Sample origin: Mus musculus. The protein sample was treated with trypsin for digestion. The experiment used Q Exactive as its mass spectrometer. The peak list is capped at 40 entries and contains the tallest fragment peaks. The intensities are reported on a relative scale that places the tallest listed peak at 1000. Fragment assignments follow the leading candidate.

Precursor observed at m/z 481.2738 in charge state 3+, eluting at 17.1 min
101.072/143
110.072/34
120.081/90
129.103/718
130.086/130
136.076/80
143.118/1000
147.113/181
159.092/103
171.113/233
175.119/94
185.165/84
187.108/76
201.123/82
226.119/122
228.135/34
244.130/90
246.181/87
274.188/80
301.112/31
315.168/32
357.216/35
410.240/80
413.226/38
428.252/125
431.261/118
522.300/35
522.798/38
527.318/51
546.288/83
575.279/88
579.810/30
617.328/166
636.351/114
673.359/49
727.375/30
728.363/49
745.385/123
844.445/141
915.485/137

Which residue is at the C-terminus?
K, that is, lysine.

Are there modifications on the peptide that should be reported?
No, there is none to report.

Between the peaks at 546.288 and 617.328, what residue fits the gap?
Gap 71.040: alanine (A), residue mass 71.037.

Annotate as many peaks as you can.
147.113 y1
246.181 y2
431.261 y4
546.288 y5
617.328 y6
745.385 y7
844.445 y8
915.485 y9
522.300 y10 2+
579.810 y11 2+
636.351 y12 2+
171.113 b2
527.318 b5
129.103 y1-H2O
130.086 y1-NH3
357.216 y3-NH3
727.375 y7-H2O
728.363 y7-NH3
143.118 a2
228.135 int. VQ
244.130 int. DK
301.112 int. DGQ
315.168 int. DKA
428.252 int. LDKA
101.072 imm(Q)
522.798 y10 2+ M+1

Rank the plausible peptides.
{"AVLDKAVQADGQVK": "99%"}

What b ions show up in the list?
b2 and b5.

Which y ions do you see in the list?
y1, y2, y4, y5, y6, y7, y8, y9, y10, y11 and y12.